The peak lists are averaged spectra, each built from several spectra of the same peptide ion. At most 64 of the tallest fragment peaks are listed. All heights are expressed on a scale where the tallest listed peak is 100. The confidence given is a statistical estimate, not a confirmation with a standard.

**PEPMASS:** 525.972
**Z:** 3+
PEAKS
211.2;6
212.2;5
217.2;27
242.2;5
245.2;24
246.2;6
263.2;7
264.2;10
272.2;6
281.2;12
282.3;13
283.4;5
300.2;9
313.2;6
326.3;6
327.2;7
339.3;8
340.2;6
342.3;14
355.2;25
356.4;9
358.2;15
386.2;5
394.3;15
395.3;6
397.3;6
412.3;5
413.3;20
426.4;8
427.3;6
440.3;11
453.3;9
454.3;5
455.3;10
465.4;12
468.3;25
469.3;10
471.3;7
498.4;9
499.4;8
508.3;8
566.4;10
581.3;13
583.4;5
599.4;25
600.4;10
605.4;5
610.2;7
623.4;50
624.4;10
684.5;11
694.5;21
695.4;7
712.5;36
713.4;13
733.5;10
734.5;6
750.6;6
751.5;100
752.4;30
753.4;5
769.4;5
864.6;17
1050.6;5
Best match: LMLPAWLGAGTAL(+6)QK, 99%
Theoretical neutral mass: 1574.8950 Da; Bond coverage: 11 of 14; From protein: Phosphoenolpyruvate carboxylase (ppc, P00864); Species: Escherichia coli
Peak annotations:
751.5 → y8
623.4 → y6
712.5 → b6
752.4 → y8 iso1
217.2 → a2
468.3 → b9-H2O 2+
245.2 → b2
694.5 → y7
413.3 → b7 2+
864.6 → y9
394.3 → y3
358.2 → b3
713.4 → b6 iso1
465.4 → y4
684.5 → a6
733.5 → y8-H2O
624.4 → y6 iso1
455.3 → b4
566.4 → y5
498.4 → a5
508.3 → b5-H2O
695.4 → y7 iso1
395.3 → y3 iso1
605.4 → y6-H2O
1050.6 → y10

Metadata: Material from Escherichia coli was analysed. Ions fragmented via HCD. Fragment tolerance: 0.5 m/z.